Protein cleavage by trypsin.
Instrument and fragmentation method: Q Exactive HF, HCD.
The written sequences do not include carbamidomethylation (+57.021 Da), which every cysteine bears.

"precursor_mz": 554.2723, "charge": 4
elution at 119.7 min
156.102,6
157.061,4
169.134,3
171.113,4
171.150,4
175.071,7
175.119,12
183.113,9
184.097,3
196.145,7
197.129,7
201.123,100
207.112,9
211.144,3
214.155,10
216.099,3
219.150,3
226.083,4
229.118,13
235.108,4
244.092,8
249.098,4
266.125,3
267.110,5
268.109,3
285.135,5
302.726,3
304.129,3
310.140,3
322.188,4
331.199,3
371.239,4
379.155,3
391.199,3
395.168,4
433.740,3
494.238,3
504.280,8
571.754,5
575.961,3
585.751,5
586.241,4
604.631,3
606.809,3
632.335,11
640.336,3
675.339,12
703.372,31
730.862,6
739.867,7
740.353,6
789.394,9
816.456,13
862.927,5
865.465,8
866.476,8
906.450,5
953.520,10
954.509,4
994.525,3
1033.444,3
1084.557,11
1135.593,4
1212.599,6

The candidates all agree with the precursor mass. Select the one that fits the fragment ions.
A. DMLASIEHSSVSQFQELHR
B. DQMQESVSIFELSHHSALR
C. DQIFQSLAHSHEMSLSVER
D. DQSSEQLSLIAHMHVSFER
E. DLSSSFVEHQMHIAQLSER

The answer is E, DLSSSFVEHQMHIAQLSER.

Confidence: very strong
Identified fragments:
m/z 157.061: internal SS-H2O
m/z 175.071: internal SS
m/z 175.119: y1
m/z 201.123: a2
m/z 207.112: internal SF-CO
m/z 229.118: b2
m/z 235.108: internal SF
m/z 249.098: internal EH-H2O
m/z 266.125: internal HQ
m/z 267.110: internal EH
m/z 322.188: internal HIA
m/z 391.199: y3
m/z 395.168: internal EHQ
m/z 494.238: internal VEHQ
m/z 504.280: y4
m/z 604.631: y15 3+
m/z 606.809: y10 2+
m/z 632.335: y5
m/z 675.339: y11 2+
m/z 703.372: y6
m/z 730.862: y12-H2O 2+
m/z 739.867: y12 2+
m/z 789.394: y13 2+
m/z 816.456: y7
m/z 862.927: y14 2+
m/z 906.450: y15 2+
m/z 953.520: y8
m/z 1084.557: y9
m/z 1212.599: y10